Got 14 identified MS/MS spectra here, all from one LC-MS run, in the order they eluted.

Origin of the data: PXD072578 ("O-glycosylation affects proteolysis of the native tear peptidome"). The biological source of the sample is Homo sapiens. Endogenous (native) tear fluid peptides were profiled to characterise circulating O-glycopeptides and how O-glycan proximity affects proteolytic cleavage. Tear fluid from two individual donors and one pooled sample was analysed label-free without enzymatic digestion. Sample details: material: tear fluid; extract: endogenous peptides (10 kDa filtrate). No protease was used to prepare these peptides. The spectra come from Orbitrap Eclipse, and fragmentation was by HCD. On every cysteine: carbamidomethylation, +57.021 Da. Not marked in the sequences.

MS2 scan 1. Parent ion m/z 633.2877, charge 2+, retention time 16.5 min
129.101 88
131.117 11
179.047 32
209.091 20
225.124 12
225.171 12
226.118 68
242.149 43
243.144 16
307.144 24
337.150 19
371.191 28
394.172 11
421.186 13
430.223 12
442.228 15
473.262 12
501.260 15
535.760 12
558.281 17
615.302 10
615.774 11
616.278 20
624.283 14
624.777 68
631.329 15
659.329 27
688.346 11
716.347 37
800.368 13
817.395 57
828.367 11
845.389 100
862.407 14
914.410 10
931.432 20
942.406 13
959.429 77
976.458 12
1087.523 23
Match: RLCAGTGENKC, near certain
Mods: only the fixed ones
Elemental formula: C48H84N18O18S2
Precursor mass error: -3.5 ppm
Cleavages seen: 8 of 10
Source protein: Lactotransferrin (LTF, P02788)
Annotation: 179.047 y1, 243.144 int. NK, 307.144 y2, 421.186 y3, 430.223 b3, 473.262 a4, 501.260 b4, 535.760 b10-17^2, 558.281 b5, 624.283 precursor-18^2, 624.777 precursor-17^2, 631.329 a6, 659.329 b6, 716.347 b7, 817.395 a8, 828.367 b8-17, 845.389 b8, 942.406 b9-17, 959.429 b9, 1087.523 b10

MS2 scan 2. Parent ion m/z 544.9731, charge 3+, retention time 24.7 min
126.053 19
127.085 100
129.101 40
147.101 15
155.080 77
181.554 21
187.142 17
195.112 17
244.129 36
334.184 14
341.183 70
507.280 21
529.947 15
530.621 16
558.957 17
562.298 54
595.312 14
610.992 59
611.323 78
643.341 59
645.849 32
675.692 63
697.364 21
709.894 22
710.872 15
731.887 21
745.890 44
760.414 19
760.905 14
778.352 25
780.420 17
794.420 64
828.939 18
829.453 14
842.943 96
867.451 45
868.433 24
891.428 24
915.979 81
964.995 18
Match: ITKTLGKIAEKCDR, very likely
Mods: only the fixed ones
Elemental formula: C69H125N21O22S
Precursor mass error: -3.3 ppm
Cleavages seen: 6 of 13
Source protein: Secretoglobin family 1D member 1 (SCGB1D1, O95968)
Annotation: 187.142 a2, 507.280 y13^3, 595.312 y10^2, 645.849 y11^2, 709.894 y12^2, 760.414 y13^2, 778.352 y6, 891.428 y7

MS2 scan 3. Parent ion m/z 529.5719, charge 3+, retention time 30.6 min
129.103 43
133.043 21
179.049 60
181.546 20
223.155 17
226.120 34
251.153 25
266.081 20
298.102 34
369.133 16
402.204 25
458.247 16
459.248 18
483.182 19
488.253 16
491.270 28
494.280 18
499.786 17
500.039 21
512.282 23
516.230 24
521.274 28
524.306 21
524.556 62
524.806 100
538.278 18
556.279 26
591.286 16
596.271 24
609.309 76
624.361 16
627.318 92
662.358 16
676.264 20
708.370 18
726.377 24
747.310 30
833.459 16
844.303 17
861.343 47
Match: DGKTPGAVNACHLSC, near certain
Mods: only the fixed ones
Elemental formula: C63H103N21O23S2
Precursor mass error: -2.4 ppm
Cleavages seen: 9 of 14
Source protein: Lysozyme C (LYZ, P61626)
Annotation: 133.043 immonium C(cam), 179.049 y1, 226.120 int. PGA, 251.153 int. HL, 266.081 y2, 298.102 int. CH, 402.204 b4, 483.182 int. NACH, 516.230 y4, 538.278 b6-18, 556.279 b6, 596.271 b12-17^2, 609.309 b7-18, 627.318 b7, 676.264 y5, 708.370 b8-18, 726.377 b8, 747.310 y6, 844.303 y7-17, 861.343 y7

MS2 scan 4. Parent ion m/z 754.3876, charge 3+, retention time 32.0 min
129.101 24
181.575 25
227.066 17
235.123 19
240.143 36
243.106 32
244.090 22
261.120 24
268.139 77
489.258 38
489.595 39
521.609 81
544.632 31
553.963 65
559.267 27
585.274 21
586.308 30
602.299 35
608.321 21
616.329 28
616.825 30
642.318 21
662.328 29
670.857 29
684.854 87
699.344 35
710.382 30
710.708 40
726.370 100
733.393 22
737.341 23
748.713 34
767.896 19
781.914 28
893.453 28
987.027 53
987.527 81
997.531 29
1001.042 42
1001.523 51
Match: (-17.03)-QRPPKPGGHHRHPPPPPFQN, very likely
Mods: cyclisation to pyroglutamate on the N-terminus
Elemental formula: C103H149N35O24
Precursor mass error: -4.6 ppm
Cleavages seen: 8 of 19
Source protein: Proline-rich protein 4 (PRR4, Q16378)
Annotation: 240.143 a2, 244.090 y2-17, 261.120 y2, 268.139 b2, 585.274 y5-17, 602.299 y5, 616.329 b11^2, 616.825 b11^2+i, 662.328 y11^2, 684.854 b12^2, 699.344 y6, 733.393 b13^2, 748.713 precursor-17^3, 781.914 b14^2, 893.453 y8, 997.531 y18^2, 1001.042 b18^2

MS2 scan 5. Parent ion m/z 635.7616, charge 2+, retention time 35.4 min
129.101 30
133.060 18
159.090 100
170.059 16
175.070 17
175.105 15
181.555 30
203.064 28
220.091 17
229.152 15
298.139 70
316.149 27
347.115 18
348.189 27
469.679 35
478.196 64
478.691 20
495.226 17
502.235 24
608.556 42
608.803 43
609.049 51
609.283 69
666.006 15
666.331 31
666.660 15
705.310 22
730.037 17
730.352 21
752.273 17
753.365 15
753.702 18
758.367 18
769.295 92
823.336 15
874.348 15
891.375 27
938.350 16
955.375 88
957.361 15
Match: DSIWCNM(+15.99)KSN, near certain
Mods: oxidation on M7
Elemental formula: C51H79N15O19S2
Precursor mass error: -2.5 ppm
Cleavages seen: 7 of 9
Source protein: Mammaglobin-B (SCGB2A1, O75556)
Annotation: 133.060 y1, 159.090 immonium W, 175.070 a2, 203.064 b2, 220.091 y2, 298.139 b3-18, 316.149 b3, 347.115 int. WC, 348.189 y3, 469.679 y7-17^2, 478.196 y7^2, 495.226 y4, 502.235 b4, 752.273 y6-17, 769.295 y6, 891.375 y7-64, 938.350 y7-17, 955.375 y7

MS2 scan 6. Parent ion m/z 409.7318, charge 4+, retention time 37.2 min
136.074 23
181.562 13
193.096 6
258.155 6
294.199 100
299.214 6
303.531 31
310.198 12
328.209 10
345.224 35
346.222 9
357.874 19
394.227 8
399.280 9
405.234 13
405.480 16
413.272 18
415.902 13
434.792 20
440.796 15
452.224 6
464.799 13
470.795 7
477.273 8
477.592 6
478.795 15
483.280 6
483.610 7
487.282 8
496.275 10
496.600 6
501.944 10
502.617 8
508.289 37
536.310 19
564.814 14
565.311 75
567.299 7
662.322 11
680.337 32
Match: RTLKRLGMDGYRGI, near certain
Mods: none
Elemental formula: C70H122N24O19S
Precursor mass error: -3.5 ppm
Cleavages seen: 6 of 13
Source protein: Lysozyme C (LYZ, P61626)
Annotation: 136.074 immonium Y, 258.155 b2, 345.224 y3, 357.874 b9^3, 405.234 precursor-18^4, 405.480 precursor-17^4, 413.272 b7^2, 478.795 b8^2, 508.289 y4, 536.310 b9^2, 564.814 b10^2, 565.311 y5, 662.322 y6-18, 680.337 y6

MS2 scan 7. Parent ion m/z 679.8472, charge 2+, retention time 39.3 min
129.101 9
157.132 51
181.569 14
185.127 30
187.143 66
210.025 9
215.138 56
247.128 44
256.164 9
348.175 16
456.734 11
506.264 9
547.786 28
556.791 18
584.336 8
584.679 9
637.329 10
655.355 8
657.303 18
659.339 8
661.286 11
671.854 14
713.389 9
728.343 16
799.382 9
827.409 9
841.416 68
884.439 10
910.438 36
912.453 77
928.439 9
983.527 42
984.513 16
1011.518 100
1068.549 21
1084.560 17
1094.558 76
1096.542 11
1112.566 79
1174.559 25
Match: AIAENRADAVTLD, near certain
Mods: none
Elemental formula: C56H95N17O22
Precursor mass error: -2.9 ppm
Cleavages seen: 7 of 12
Source protein: Lactotransferrin (LTF, P02788)
Annotation: 157.132 a2, 185.127 b2, 187.143 int. TL-28, 215.138 int. TL, 247.128 y2, 256.164 b3, 348.175 y3, 456.734 b9^2, 506.264 b10^2, 547.786 b11-18^2, 556.791 b11^2, 655.355 b6, 841.416 b8, 912.453 b9, 983.527 a10, 1011.518 b10, 1094.558 b11-18, 1112.566 b11, 1174.559 y11

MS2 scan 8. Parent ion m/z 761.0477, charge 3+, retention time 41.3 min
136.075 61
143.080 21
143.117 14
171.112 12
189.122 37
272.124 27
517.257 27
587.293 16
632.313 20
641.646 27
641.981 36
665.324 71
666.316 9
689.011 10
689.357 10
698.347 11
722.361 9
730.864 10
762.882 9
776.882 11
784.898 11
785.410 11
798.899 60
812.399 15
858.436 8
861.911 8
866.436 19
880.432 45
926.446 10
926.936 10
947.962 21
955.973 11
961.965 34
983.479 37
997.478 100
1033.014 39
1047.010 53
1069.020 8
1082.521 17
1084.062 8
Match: AAEVYGTERQPRTHYYAVAV, very likely
Mods: none
Elemental formula: C102H153N29O31
Precursor mass error: -3.3 ppm
Cleavages seen: 9 of 19
Source protein: Lactotransferrin (LTF, P02788)
Annotation: 136.075 immonium Y, 143.080 b2, 171.112 y2-18, 189.122 y2, 272.124 b3, 798.899 b14^2, 880.432 b15^2, 955.973 y16^2, 961.965 b16^2, 997.478 b17^2, 1047.010 b18^2, 1082.521 b19^2

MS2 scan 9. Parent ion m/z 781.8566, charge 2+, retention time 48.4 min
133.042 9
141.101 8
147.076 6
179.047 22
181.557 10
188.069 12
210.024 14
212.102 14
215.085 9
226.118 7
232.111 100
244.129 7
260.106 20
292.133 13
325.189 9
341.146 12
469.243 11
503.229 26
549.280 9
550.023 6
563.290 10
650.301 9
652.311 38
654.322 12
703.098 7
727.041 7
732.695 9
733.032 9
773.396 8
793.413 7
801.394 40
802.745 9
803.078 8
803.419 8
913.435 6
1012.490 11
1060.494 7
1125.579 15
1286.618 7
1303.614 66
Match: CVPGADKGQFPNLC, very likely
Mods: only the fixed ones
Elemental formula: C66H103N19O21S2
Precursor mass error: -2.0 ppm
Cleavages seen: 5 of 13
Source protein: Lactotransferrin (LTF, P02788)
Annotation: 133.042 a1, 179.047 y1, 212.102 int. PN, 226.118 int. PGA, 232.111 a2, 244.129 int. DK, 260.106 b2, 292.133 y2, 325.189 int. PNL, 341.146 int. PGAD, 469.243 int. PGADK, 503.229 y4, 650.301 y5, 652.311 y12^2, 913.435 b9, 1060.494 b10, 1303.614 y12

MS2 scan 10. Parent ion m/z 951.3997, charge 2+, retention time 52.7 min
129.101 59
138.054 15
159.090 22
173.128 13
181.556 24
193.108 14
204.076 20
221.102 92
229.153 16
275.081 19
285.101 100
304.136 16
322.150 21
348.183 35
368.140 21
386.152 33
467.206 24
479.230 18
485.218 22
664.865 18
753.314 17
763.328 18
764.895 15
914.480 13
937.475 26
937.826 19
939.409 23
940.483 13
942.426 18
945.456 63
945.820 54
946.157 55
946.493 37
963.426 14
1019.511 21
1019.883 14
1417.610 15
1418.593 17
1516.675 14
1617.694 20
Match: M(+15.99)HTVYDSIWCNMKSN, near certain
Mods: oxidation on M1
Elemental formula: C80H120N22O26S3
Precursor mass error: -3.0 ppm
Cleavages seen: 7 of 14
Source protein: Mammaglobin-B (SCGB2A1, O75556)
Annotation: 159.090 immonium W, 221.102 b2-64, 285.101 b2, 322.150 b3-64, 348.183 y3, 368.140 b3-18, 386.152 b3, 467.206 b4-18, 479.230 y4, 485.218 b4, 753.314 y6, 963.426 b8, 1417.610 y11, 1516.675 y12, 1617.694 y13

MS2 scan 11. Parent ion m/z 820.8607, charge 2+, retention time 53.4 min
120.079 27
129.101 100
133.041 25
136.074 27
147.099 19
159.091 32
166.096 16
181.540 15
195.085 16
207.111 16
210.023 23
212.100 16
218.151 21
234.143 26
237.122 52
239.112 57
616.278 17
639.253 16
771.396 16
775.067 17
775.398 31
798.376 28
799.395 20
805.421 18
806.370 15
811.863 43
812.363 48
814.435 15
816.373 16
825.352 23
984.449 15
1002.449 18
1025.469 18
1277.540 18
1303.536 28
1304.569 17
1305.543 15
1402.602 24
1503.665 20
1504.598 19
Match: HTVYDSIWCNMKS, near certain
Mods: only the fixed ones
Elemental formula: C71H105N19O22S2
Precursor mass error: -3.3 ppm
Cleavages seen: 7 of 12
Source protein: Mammaglobin-B (SCGB2A1, O75556)
Annotation: 133.041 immonium C(cam), 136.074 immonium Y, 159.091 immonium W, 234.143 y2, 239.112 b2, 616.278 b5, 639.253 y5, 798.376 b7-18, 811.863 precursor-18^2, 812.363 precursor-17^2, 816.373 b7, 825.352 y6, 984.449 b8-18, 1002.449 b8, 1025.469 y8, 1303.536 y10, 1402.602 y11, 1503.665 y12

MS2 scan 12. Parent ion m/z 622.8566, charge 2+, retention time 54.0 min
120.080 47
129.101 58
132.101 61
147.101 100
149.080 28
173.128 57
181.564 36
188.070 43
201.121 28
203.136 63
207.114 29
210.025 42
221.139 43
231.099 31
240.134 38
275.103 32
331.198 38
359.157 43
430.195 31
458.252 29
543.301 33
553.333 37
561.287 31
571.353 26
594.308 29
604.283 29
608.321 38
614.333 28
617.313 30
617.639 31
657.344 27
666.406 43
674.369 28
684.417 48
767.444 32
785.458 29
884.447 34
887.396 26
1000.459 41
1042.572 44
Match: EKSILLTEQAL, near certain
Mods: none
Elemental formula: C55H97N13O19
Precursor mass error: -3.0 ppm
Cleavages seen: 7 of 10
Source protein: Extracellular glycoprotein lacritin (LACRT, Q9GZZ8)
Annotation: 132.101 y1, 203.136 y2, 240.134 b2-18, 331.198 y3, 359.157 int. TEQ, 458.252 b4, 553.333 b5-18, 561.287 y5, 571.353 b5, 614.333 precursor-17^2, 657.344 y6-17, 666.406 b6-18, 674.369 y6, 684.417 b6, 785.458 b7, 1042.572 b9

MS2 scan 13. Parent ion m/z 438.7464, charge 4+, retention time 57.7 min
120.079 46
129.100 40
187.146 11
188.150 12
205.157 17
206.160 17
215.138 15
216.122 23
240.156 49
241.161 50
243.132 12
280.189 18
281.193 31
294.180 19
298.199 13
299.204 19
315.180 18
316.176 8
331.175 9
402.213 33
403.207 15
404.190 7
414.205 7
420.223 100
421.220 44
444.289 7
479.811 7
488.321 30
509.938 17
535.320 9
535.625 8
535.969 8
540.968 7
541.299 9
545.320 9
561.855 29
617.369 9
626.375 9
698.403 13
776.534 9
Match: IENGSEFAQKLLKKF, near certain
Mods: none
Elemental formula: C81H130N20O23
Precursor mass error: -3.0 ppm
Cleavages seen: 8 of 14
Source protein: Extracellular glycoprotein lacritin (LACRT, Q9GZZ8)
Annotation: 120.079 immonium F, 215.138 a2, 243.132 b2, 294.180 y2, 414.205 b4, 444.289 y7-17^2, 479.811 y8-17^2, 488.321 y8^2, 561.855 y9^2, 617.369 y10-18^2, 626.375 y10^2, 698.403 y12^2, 776.534 y6

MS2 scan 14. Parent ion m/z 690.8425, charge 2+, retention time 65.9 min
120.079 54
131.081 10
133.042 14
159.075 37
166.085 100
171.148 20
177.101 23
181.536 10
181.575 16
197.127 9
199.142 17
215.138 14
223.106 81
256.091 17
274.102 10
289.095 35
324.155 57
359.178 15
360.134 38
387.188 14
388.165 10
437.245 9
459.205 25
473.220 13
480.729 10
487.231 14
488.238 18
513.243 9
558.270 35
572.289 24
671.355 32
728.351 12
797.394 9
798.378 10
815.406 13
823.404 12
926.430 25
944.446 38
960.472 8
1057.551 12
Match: VVCQALGSEITGF, near certain
Mods: only the fixed ones
Elemental formula: C60H97N15O20S
Precursor mass error: -3.7 ppm
Cleavages seen: 10 of 12
Source protein: Secretoglobin family 1D member 1 (SCGB1D1, O95968)
Annotation: 120.079 immonium F, 131.081 int. TG-28, 133.042 immonium C(cam), 159.075 int. TG, 166.085 y1, 171.148 a2, 197.127 int. IT-18, 199.142 b2, 215.138 int. IT, 223.106 y2, 256.091 int. GSE-18, 274.102 int. GSE, 289.095 int. CQ, 324.155 y3, 359.178 b3, 360.134 int. CQA, 387.188 int. LGSE, 388.165 int. VCQ, 437.245 y4, 473.220 int. CQAL, 487.231 b4, 558.270 b5, 671.355 b6, 797.394 b8-18, 798.378 b8-17, 815.406 b8, 823.404 y8, 926.430 b9-18, 944.446 b9, 1057.551 b10